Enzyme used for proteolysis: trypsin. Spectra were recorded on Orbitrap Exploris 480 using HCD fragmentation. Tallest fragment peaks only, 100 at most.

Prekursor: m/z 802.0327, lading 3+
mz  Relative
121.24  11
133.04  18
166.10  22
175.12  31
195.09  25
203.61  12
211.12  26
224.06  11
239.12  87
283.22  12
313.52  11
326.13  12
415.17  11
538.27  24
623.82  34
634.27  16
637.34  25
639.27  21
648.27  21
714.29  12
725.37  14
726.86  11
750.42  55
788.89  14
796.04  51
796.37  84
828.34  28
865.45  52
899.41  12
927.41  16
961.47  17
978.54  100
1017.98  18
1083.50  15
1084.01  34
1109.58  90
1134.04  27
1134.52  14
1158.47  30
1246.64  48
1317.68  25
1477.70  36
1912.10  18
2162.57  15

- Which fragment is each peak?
  175.12  y1
538.27  y4
637.34  y5
750.42  y6
865.45  y7
978.54  y8
1109.58  y9
1246.64  y10
623.82  y10 2+
1317.68  y11
1477.70  y12
788.89  y13 2+
1017.98  y17 2+
1083.50  y18 2+
1134.04  y19 2+
239.12  b2
714.29  b6
828.34  b7
927.41  b8
1158.47  b10
648.27  b11 2+
639.27  b11-H2O 2+
211.12  a2
899.41  a8
796.04  precursor-H2O 3+
796.37  precursor-NH3 3+
133.04  imm(C(cam))
1084.01  y18 2+ 13C

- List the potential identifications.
  #1 HTMNTENVC(+57.02)AHMLDIVSFER [confident, 99%]

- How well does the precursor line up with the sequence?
  theoretical_mz=802.0329; error=-0.3 ppm.

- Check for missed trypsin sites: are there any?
  There are none.

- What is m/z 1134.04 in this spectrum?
  The identity of the m/z 1134.04 peak is y19 2+: the last 19 residues (TMNTENVCAHMLDIVSFER), charge 2+.

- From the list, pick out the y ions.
  y1, y4, y5, y6, y7, y8, y9, y10, y11, y12, y13, y17, y18 and y19.